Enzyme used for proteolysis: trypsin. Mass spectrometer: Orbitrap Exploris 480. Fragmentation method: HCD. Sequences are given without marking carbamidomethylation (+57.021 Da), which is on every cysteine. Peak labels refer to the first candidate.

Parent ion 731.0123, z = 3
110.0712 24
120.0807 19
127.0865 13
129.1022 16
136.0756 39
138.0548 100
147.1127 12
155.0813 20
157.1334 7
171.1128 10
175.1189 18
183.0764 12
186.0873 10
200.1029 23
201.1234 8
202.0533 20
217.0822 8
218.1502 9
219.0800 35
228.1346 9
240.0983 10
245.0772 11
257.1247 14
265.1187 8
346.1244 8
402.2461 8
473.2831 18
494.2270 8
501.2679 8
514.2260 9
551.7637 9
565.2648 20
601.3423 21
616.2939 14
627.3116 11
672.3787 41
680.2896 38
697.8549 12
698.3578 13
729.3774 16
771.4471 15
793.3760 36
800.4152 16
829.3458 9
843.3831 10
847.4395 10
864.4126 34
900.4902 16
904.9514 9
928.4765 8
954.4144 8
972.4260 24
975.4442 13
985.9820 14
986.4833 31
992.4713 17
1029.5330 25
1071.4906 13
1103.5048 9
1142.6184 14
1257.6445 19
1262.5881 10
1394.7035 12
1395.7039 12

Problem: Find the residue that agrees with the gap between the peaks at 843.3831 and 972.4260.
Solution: gap=129.0429; residue=glutamate (E); residue mass=129.0426

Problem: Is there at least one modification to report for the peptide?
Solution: Yes, it is modified: oxidation on M17.

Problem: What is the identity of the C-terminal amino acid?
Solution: K = lysine.

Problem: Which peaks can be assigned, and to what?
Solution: y1 147.11 | y2 218.15 | y4 494.23 | y5 565.26 | y6 680.29 | y7 793.38 | y8 864.41 | y9 992.47 | b2 200.10 | b3 257.12 | b5 514.23 | b6 627.31 | b8 843.38 | b9 972.43 | b10 1071.49 | y1-H2O 129.10 | y2-NH3 201.12 | y5-CH4SO 501.27 | y6-CH4SO 616.29 | y7-CH4SO 729.38 | y8-CH4SO 800.42 | y9-CH4SO 928.48 | y9-NH3 975.44 | y10-NH3 1103.50 | y10-H2O^2+ 551.76 | b2-NH3 183.08 | b3-NH3 240.10 | b9-H2O 954.41 | int. TDE 346.12

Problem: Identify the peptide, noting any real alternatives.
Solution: AQGQELTDEVQQAIDAM[+15.9949]EAK (0.99)

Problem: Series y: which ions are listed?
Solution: y1, y2, y4, y5, y6, y7, y8 and y9.

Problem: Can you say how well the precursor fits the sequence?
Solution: The error is +1.8 ppm relative to the theoretical m/z of 731.0110.

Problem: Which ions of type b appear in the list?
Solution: b2, b3, b5, b6, b8, b9 and b10.